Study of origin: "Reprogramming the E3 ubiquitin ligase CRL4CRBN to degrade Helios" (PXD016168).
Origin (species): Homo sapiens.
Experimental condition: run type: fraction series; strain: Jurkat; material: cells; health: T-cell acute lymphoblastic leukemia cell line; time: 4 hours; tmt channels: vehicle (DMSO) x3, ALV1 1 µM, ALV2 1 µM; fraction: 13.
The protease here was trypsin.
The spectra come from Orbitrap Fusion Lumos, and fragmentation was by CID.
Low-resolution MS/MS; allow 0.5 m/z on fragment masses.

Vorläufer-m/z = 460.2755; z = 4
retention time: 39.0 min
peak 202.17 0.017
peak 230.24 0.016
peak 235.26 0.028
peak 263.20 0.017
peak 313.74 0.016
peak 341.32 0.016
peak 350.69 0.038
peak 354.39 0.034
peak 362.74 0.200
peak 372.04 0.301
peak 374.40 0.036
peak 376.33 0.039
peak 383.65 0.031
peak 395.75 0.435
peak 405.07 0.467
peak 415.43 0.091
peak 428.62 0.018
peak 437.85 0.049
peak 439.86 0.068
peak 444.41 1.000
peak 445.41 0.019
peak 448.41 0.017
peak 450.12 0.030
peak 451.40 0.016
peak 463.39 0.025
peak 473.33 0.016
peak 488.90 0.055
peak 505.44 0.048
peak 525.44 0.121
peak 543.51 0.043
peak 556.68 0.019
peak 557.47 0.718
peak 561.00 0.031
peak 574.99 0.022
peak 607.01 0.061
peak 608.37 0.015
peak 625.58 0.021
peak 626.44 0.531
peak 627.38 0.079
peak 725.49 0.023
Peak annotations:
376.33: y1+
463.39: y2+
626.44: y3+
725.49: y4+
362.74: y4++
505.44: y6++
415.43: b3++
488.90: b4++
557.47: b5++
372.04: b5+++
607.01: b6++
405.07: b6+++
627.38: y3+ iso1
Leading candidate: [TMT6plex]-K[TMT6plex]LEM[Oxidation]HVYSK[TMT6plex]
Reliability: high, 99%
Chemical formula: C75[13C]12H143N16[15N]3O21S
Error: -0.6 ppm
Matched intensity: 55%
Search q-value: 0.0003
From protein: Cleavage and polyadenylation specificity factor subunit 3 (CPSF3, Q9UKF6)
Protein positions: 604-612
Organism: Homo sapiens
Order taken from the database: K1-E3